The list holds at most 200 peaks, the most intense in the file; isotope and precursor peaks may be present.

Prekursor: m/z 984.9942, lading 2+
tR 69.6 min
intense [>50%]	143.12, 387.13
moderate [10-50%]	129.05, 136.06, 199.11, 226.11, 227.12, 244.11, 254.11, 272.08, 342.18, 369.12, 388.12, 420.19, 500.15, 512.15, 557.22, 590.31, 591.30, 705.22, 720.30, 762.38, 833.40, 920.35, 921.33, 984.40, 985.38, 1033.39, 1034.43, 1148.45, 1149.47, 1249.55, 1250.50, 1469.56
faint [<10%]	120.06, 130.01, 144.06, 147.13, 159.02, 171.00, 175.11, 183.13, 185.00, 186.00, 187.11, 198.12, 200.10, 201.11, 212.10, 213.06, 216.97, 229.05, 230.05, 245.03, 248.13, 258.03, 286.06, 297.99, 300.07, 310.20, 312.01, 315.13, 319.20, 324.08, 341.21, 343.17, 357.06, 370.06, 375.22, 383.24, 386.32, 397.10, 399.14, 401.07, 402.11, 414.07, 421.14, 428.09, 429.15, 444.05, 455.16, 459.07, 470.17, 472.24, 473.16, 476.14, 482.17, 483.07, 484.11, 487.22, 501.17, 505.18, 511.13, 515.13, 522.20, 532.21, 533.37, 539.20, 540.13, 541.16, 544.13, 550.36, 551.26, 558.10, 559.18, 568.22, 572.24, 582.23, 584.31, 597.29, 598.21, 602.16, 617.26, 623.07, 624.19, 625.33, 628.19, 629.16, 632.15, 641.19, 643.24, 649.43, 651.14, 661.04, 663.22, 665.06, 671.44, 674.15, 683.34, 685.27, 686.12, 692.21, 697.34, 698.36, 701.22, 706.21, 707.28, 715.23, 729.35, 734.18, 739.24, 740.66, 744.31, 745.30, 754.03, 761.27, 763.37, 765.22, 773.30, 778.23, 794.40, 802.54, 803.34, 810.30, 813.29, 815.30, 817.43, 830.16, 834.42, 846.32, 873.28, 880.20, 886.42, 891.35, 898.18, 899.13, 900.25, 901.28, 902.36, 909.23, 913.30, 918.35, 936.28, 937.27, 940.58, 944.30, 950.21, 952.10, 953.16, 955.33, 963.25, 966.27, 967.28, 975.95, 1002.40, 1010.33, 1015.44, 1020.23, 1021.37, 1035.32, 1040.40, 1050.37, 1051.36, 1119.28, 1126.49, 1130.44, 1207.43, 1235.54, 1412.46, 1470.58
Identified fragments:
y1 +K 147.13
y2 +T 248.13
y3 +A 319.20
y4 +T 420.19
y6 +GL 590.31
y7 +D 705.22
y8 +G 762.38
y9 +A 833.40
y10 +S 920.35
y11 +L 1033.39
y12 +D 1148.45
y13 +T 1249.55
y15 +GY 1469.56
b1 +[Carbamidomethyl]-L 171.00
b2 +T 272.08
b3 +D 387.13
b4 +L 500.15
b5 +G 557.22
b6 +Y 720.30
b8 +TD 936.28
b11 +LSA 1207.43
y1-H2O 129.05
y2-H2O 230.05
y6-H2O 572.24
y8-H2O 744.31
y8-NH3 745.30
y10-H2O 902.36
y11-H2O 1015.44
b2-H2O 254.11
b3-H2O 369.12
b4-H2O 482.17
b5-H2O 539.20
b8-H2O 918.35
a1 143.12
a2 244.11
a4 472.24
p-H2O^2 975.95
imm(Y) 136.06
b3-H2O+i 370.06
b3+i 388.12
y4+i 421.14
b5+i 558.10
y6+i 591.30
y7+i 706.21
y8+i 763.37
y9+i 834.42
y10+i 921.33
y11+i 1034.43
y12+i 1149.47
y13+i 1250.50
y15+i 1470.58
Peptide call: [Carbamidomethyl]-LTDLGYTDLSAGDGLTATK
ID confidence: fairly confident, 85%
Modified residues: carbamidomethylation on the N-terminus; Calculated mass: 1967.9688 Da; Precursor mass error: +2.6 ppm; Explained intensity: 47%; Protein's organism: Exaiptasia diaphana; Stretches of unproven order: G14-L15

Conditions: Source organism: Exaiptasia diaphana. Sample details: material: host tissue fraction (symbionts removed). Digestion was done with trypsin. Mass spectrometer: Orbitrap Fusion Lumos. Fragmentation method: HCD. The fragment scans are low resolution (about ±0.5 m/z).